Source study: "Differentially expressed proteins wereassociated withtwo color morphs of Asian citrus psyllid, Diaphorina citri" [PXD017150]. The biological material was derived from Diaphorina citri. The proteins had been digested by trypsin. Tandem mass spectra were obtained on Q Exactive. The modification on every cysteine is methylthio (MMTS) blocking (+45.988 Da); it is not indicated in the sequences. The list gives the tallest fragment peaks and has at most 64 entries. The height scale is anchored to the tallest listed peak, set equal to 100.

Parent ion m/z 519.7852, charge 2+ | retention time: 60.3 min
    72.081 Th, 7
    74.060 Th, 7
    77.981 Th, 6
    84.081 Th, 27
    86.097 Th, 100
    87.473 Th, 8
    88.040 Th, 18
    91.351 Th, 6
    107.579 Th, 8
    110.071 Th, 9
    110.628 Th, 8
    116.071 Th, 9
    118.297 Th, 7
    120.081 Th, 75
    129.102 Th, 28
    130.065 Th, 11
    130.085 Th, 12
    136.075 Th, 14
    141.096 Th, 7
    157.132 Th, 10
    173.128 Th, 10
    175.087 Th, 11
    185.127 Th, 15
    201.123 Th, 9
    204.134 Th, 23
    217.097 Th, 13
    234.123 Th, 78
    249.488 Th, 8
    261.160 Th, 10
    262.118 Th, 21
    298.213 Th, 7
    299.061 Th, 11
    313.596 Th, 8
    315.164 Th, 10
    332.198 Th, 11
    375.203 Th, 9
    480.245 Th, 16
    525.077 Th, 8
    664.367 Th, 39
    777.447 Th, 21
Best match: NFIALFEGK (confident)
Modified residues: none; Intensity explained: 72%; From protein: Hydroxysteroid dehydrogenase-like protein 2 (LOC103514840, A0A1S4EIB5); Residues: 385-393
Assigned peaks: imm. K-NH3 at 84.08 | imm. L/I at 86.10 | imm. F at 120.08 | y1-H2O at 129.10 | y1-NH3 at 130.09 | IA-CO internal at 157.13 | IA internal at 185.13 | y2 at 204.13 | a2 at 234.12 | FI internal at 261.16 | b2 at 262.12 | IAL internal at 298.21 | y3-H2O at 315.16 | FIA internal at 332.20 | b3 at 375.20 | y4 at 480.25 | y6 at 664.37 | y7 at 777.45